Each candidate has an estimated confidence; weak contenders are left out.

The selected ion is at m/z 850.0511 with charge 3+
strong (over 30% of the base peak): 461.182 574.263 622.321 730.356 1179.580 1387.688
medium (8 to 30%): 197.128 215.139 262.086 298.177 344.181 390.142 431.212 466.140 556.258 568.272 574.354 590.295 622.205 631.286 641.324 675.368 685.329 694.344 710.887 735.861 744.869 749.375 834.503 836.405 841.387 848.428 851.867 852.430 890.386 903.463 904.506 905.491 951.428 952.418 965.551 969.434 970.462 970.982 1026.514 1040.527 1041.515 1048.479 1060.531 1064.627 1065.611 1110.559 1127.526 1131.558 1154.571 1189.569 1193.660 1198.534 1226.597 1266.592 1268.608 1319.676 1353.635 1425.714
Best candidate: TC(cam)QALGVC(cam)GTM(ox)SSPLQC(cam)IHSPDL
Confidence: confident
Molecular formula: C103H170N30O37S4 | Mass error: +3.5 ppm | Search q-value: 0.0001 | Protein: Pulmonary surfactant-associated protein B (SFTPB, P07988) | Species: Homo sapiens | Order not shown by the fragments: T1-C2, G9-M11, P14-L15, C17-I18, P21-L23
Peaks accounted for: 262.086: b2 | 298.177: SPL internal | 344.181: y3 | 390.142: b3 | 431.212: y4 | 461.182: b4 | 466.140: C(cam)GTM(ox) internal | 556.258: b5-H2O | 568.272: y5 | 574.263: b5 | 590.295: y10++ | 631.286: b6 | 730.356: b7 | 749.375: PLQC(cam)IH internal | 841.387: y7 | 890.386: b8 | 951.428: y8-H2O | 952.418: y8-NH3 | 969.434: y8 | 1179.580: y10 | 1353.635: y12

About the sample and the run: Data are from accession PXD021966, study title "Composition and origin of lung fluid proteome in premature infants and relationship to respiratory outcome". Organism: Homo sapiens. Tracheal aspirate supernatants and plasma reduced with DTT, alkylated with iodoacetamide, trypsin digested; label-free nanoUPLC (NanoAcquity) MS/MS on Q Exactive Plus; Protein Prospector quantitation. Sample details: material: tracheal aspirate; clinical group: intubated premature infant with lung injury. Protease used: trypsin. MS2 fragmentation method: HCD.